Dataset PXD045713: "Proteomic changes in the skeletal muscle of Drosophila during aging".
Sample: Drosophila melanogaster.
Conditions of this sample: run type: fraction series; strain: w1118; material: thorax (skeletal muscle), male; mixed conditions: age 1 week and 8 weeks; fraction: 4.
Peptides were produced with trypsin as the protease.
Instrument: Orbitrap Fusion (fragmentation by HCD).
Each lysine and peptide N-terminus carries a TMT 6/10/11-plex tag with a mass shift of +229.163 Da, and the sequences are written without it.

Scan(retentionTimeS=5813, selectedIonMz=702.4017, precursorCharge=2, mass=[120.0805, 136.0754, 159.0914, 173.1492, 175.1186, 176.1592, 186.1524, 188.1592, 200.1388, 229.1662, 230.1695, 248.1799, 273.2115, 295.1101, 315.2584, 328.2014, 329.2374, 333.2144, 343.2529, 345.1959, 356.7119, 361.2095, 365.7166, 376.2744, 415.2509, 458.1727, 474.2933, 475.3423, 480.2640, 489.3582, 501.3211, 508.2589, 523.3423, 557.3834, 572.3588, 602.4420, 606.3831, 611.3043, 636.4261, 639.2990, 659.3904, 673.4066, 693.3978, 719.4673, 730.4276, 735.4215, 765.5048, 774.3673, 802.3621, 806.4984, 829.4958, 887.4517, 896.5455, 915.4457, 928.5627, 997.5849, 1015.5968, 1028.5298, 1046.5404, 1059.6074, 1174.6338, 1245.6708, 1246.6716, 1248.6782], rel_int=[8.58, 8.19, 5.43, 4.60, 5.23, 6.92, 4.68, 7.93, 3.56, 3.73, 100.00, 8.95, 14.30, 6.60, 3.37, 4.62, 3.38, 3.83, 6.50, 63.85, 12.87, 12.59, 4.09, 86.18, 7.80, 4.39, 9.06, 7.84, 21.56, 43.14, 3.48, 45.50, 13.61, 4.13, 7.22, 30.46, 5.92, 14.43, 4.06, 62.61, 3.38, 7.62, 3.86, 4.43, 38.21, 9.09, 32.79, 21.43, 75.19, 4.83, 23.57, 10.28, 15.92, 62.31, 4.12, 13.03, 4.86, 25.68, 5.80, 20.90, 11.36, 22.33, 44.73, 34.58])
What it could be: {"DYMYLLK": "99%"}
Mods: only the fixed ones; Formula: C61[13C]8H108N10[15N]2O16S; Theoretical neutral mass: 1402.7936 Da; Intensity explained: 64%; Backbone bonds with an ion: 6 of 6; Observed mass: 1402.789 Da; Stretches of unproven order: none
Labelled peaks:
* 230.1695 = intact tag
* 376.2744 = y1
* 802.3621 = b4
* 345.1959 = b1
* 639.2990 = b3
* 915.4457 = b5
* 508.2589 = b2
* 489.3582 = y2
* 765.5048 = y4
* 602.4420 = y3
* 1028.5298 = b6
* 480.2640 = a2
* 774.3673 = a4
* 1059.6074 = y6
* 896.5455 = y5
* 611.3043 = a3
* 887.4517 = a5
* 136.0754 = immonium Y
* 295.1101 = internal YM
* 458.1727 = internal YMY
* 693.3978 = prec-H2O^2+